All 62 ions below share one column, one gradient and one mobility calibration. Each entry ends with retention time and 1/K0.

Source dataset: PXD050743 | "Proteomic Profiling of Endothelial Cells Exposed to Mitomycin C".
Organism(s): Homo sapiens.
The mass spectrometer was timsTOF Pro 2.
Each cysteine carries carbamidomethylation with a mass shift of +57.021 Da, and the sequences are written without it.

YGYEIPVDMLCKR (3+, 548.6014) RT 41.1 min; 1/K0 = 0.799
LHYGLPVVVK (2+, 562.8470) RT 32.1 min; 1/K0 = 0.918
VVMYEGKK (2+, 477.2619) RT 8.0 min; 1/K0 = 0.840
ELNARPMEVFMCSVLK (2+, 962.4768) RT 55.5 min; 1/K0 = 1.221
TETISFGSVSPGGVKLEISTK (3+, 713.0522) RT 45.4 min; 1/K0 = 0.901
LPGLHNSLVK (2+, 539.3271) RT 21.5 min; 1/K0 = 0.895
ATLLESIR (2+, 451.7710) RT 29.0 min; 1/K0 = 0.825
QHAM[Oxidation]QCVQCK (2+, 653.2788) RT 5.3 min; 1/K0 = 0.931
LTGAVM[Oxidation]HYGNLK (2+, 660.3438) RT 13.5 min; 1/K0 = 1.000
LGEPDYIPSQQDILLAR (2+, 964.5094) RT 46.9 min; 1/K0 = 1.168
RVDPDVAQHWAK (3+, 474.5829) RT 14.6 min; 1/K0 = 0.786
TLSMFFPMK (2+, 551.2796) RT 51.5 min; 1/K0 = 0.845
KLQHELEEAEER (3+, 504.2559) RT 9.1 min; 1/K0 = 0.808
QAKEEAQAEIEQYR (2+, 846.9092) RT 14.0 min; 1/K0 = 1.056
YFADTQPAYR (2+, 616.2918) RT 17.0 min; 1/K0 = 0.905
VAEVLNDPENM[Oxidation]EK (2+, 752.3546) RT 15.7 min; 1/K0 = 1.004
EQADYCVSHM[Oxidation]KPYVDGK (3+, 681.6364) RT 11.7 min; 1/K0 = 0.892
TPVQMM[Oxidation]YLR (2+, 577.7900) RT 24.6 min; 1/K0 = 0.908
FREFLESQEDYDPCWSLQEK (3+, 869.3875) RT 42.6 min; 1/K0 = 0.969
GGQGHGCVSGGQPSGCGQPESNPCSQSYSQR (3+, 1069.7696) RT 9.5 min; 1/K0 = 1.007
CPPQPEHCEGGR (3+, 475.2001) RT 6.2 min; 1/K0 = 0.803
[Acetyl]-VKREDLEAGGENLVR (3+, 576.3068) RT 22.8 min; 1/K0 = 0.867
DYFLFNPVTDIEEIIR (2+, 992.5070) RT 64.1 min; 1/K0 = 1.208
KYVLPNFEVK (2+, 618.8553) RT 32.5 min; 1/K0 = 0.967
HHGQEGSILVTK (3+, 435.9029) RT 9.7 min; 1/K0 = 0.759
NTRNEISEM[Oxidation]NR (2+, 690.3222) RT 6.3 min; 1/K0 = 0.961
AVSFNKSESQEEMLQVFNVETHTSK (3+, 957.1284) RT 42.4 min; 1/K0 = 1.177
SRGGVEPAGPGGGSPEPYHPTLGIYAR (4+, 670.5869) RT 28.4 min; 1/K0 = 0.962
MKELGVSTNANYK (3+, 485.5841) RT 14.3 min; 1/K0 = 0.805
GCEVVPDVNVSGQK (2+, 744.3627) RT 22.5 min; 1/K0 = 0.997
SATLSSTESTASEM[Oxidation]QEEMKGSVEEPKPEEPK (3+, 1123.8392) RT 20.5 min; 1/K0 = 1.182
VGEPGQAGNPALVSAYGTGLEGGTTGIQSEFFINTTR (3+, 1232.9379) RT 55.9 min; 1/K0 = 1.331
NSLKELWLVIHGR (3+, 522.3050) RT 45.5 min; 1/K0 = 0.819
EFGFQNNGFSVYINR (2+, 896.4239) RT 49.0 min; 1/K0 = 1.110
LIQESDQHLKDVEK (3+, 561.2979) RT 12.3 min; 1/K0 = 0.855
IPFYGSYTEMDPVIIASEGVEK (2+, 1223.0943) RT 57.4 min; 1/K0 = 1.299
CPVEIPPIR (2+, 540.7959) RT 31.7 min; 1/K0 = 0.878
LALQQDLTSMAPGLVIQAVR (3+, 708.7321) RT 59.7 min; 1/K0 = 1.003
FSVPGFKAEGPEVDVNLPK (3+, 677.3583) RT 47.1 min; 1/K0 = 0.934
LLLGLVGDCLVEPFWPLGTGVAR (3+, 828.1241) RT 64.0 min; 1/K0 = 1.099
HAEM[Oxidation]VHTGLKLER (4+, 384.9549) RT 10.3 min; 1/K0 = 0.759
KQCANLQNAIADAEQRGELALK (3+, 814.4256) RT 40.0 min; 1/K0 = 1.067
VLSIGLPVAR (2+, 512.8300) RT 42.0 min; 1/K0 = 0.855
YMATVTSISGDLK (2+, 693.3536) RT 32.8 min; 1/K0 = 0.989
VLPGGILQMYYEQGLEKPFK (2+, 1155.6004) RT 55.8 min; 1/K0 = 1.395
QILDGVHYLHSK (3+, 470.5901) RT 21.8 min; 1/K0 = 0.802
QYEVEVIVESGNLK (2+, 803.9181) RT 39.4 min; 1/K0 = 1.059
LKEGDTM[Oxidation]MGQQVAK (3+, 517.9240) RT 9.7 min; 1/K0 = 0.805
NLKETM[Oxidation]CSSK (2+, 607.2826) RT 5.4 min; 1/K0 = 0.920
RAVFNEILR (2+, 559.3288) RT 26.3 min; 1/K0 = 0.878
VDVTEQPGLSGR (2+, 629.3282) RT 15.9 min; 1/K0 = 0.921
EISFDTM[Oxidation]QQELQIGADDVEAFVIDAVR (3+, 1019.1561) RT 63.2 min; 1/K0 = 1.182
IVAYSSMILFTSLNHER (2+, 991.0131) RT 52.7 min; 1/K0 = 1.297
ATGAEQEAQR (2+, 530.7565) RT 5.5 min; 1/K0 = 0.844
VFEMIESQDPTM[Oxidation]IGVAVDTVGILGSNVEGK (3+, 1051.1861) RT 60.0 min; 1/K0 = 1.261
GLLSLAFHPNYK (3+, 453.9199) RT 42.2 min; 1/K0 = 0.823
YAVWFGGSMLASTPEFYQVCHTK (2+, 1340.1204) RT 56.3 min; 1/K0 = 1.413
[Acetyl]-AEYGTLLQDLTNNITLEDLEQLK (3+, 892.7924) RT 64.1 min; 1/K0 = 1.097
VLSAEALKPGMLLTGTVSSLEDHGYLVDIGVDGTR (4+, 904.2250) RT 60.4 min; 1/K0 = 1.161
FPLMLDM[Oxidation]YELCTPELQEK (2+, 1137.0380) RT 56.8 min; 1/K0 = 1.266
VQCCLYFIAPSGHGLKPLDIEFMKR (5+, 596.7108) RT 51.9 min; 1/K0 = 0.883
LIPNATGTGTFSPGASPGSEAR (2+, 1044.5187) RT 28.1 min; 1/K0 = 1.175